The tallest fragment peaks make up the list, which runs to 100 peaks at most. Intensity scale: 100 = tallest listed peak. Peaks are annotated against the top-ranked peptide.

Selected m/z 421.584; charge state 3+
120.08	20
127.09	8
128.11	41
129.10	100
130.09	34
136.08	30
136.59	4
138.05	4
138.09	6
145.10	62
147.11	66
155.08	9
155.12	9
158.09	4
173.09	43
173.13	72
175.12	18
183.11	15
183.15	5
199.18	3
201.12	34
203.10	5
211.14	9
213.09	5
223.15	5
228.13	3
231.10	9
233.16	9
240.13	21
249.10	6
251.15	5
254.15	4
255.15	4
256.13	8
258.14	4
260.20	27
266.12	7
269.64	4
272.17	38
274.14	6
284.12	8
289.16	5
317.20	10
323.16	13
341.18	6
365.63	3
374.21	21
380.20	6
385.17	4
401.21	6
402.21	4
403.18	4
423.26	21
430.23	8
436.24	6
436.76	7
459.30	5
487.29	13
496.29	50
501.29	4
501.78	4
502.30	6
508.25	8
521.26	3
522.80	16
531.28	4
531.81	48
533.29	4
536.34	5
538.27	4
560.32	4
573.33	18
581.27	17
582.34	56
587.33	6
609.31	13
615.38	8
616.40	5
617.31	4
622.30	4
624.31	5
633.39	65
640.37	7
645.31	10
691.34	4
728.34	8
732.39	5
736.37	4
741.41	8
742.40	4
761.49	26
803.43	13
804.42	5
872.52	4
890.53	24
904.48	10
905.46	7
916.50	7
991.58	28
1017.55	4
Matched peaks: y1 = 147.11, y2 = 260.20, y3 = 423.26, y4 = 536.34, y5 = 633.39, y5++ = 317.20, y6 = 761.49, y7 = 890.53, y8 = 991.58, y8++ = 496.29, y9++ = 531.81, y10++ = 582.34, b2 = 201.12, y1-H2O = 129.10, y1-NH3 = 130.09, y7-H2O = 872.52, y7-H2O++ = 436.76, y8-H2O++ = 487.29, y9-H2O++ = 522.80, y10-H2O++ = 573.33, b2-H2O = 183.11, a2 = 173.13, internal TA-CO = 145.10, internal TA-H2O = 155.08, internal TA = 173.09, internal PI-CO = 183.15, internal TE-CO = 203.10, internal PI = 211.14, internal TE-H2O = 213.09, internal TE = 231.10, internal EK-H2O = 240.13, internal TAT-H2O = 256.13, internal EK = 258.14, internal TAT = 274.14, internal PIY = 374.21, internal TATE = 403.18, internal ATEK = 430.23, internal KPIY = 502.30, Y immonium = 136.08
First choice: VTATEKPIYLK
How sure: 99%
Alternatives: none
Cleavages seen: 10 of 10 | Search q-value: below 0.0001 | Measured neutral mass: 1261.730 Da | Order taken from the database: none

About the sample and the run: Biological source: Caenorhabditis elegans. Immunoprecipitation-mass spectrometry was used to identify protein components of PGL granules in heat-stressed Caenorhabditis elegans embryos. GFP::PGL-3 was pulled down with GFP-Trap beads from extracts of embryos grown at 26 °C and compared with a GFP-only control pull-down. Protease: trypsin. Acquisition: HCD on Orbitrap Exploris 480.